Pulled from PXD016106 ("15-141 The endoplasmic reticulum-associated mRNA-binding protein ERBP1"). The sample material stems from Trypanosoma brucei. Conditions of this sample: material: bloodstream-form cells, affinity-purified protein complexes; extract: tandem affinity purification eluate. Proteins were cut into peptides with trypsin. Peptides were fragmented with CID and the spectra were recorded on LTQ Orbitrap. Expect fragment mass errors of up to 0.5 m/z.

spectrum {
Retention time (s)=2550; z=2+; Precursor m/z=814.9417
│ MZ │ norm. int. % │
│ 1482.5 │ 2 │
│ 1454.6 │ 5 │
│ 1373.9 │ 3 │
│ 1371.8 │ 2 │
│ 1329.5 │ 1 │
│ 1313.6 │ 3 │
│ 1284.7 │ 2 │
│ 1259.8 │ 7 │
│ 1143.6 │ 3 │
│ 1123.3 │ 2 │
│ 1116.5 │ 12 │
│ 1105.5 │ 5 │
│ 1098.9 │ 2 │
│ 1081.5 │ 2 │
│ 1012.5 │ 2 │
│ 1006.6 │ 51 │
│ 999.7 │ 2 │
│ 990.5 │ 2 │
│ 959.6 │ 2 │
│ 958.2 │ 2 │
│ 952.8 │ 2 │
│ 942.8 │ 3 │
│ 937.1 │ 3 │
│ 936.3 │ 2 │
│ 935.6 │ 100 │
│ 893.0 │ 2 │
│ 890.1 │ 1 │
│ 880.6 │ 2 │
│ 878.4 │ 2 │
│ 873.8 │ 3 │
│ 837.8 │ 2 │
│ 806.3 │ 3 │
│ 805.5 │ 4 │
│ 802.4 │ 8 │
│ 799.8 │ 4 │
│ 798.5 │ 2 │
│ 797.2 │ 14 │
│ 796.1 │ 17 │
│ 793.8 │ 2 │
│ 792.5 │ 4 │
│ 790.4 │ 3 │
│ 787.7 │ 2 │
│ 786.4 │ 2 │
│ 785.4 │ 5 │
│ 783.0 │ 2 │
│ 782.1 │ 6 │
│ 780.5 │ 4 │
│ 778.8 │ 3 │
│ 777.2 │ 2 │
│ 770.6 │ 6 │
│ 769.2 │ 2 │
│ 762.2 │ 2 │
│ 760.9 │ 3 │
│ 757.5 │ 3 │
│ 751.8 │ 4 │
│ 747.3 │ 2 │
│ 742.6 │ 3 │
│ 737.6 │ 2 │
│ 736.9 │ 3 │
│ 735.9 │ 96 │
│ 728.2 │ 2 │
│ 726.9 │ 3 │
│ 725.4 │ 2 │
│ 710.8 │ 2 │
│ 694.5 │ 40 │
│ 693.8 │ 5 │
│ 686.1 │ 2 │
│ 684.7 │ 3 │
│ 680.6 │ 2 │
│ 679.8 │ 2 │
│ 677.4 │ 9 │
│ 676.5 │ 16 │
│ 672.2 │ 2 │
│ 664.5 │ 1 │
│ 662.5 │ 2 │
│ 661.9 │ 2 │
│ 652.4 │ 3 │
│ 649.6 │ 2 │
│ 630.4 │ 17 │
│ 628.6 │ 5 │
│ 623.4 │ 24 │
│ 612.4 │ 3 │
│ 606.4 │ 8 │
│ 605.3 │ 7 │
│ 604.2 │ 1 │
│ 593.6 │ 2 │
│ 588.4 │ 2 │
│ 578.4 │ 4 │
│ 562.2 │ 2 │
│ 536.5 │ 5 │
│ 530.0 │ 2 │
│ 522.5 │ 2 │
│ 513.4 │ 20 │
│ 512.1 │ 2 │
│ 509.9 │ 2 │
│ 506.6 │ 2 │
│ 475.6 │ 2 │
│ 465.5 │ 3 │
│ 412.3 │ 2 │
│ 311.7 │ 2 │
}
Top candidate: SAPNPGVAPPLDPAAVR
P(correct): 0.99
PTMs: none; Chemical formula: C72H117N21O22; Explained intensity: 61%; Protein: Uncharacterized protein (Tb03.3K10.370, Q57V56); Position in protein: 149-165; Protein's organism: Trypanosoma brucei; Neutral mass: 1627.869 Da; Order not fixed by the main ion series: S1-A2, P5-V7, P9-L11, P13-A14, A15-R17
Fragment matches: 513.4 [y5]; 628.6 [y6]; 935.6 [y9]; 1006.6 [y10]; 1259.8 [y13]; 630.4 [y13^2]; 1373.9 [y14]; 735.9 [y15^2]; 623.4 [b7]; 694.5 [b8]; 1116.5 [b12]; 1284.7 [b14]; 605.3 [b7-18]; 606.4 [b7-17]; 676.5 [b8-18]